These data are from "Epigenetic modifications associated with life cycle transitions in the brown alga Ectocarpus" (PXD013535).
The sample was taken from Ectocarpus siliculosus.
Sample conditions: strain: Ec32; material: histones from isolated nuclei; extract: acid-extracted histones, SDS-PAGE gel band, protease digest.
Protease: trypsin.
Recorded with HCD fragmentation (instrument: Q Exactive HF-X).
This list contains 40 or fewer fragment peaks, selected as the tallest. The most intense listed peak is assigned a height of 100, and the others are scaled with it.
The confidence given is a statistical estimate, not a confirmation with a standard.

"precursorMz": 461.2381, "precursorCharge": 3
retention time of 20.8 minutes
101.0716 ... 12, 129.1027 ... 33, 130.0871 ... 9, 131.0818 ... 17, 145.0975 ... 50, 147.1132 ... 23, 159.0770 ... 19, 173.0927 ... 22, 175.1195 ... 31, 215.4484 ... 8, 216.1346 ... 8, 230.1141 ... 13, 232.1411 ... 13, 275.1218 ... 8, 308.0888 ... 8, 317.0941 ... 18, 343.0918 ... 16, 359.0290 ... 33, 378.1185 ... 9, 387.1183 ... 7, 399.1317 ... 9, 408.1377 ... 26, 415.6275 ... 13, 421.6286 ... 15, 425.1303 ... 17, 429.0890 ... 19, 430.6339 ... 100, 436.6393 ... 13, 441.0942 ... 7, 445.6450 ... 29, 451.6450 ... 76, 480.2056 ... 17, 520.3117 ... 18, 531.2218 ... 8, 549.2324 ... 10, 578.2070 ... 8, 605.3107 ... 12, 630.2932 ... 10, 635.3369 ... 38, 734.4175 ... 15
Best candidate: TATQM[Oxidation]VVDGTSKK
Confidence: 99%
Mass error: +0.4 ppm | Cleavages seen: 6 of 12 | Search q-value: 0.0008 | Precursor neutral mass: 1380.692 Da | Cleavage: one end was not made by the enzyme
Ions assigned:
m/z 101.0716: immonium Q
m/z 129.1027: y(1)-H2O+
m/z 130.0871: y(1)-NH3+
m/z 145.0975: a(2)+
m/z 147.1132: y(1)+
m/z 173.0927: b(2)+
m/z 520.3117: y(5)+
m/z 531.2218: b(5)-H2O+
m/z 549.2324: b(5)+
m/z 605.3107: y(11)++
m/z 630.2932: b(6)-H2O+
m/z 635.3369: y(6)+
m/z 734.4175: y(7)+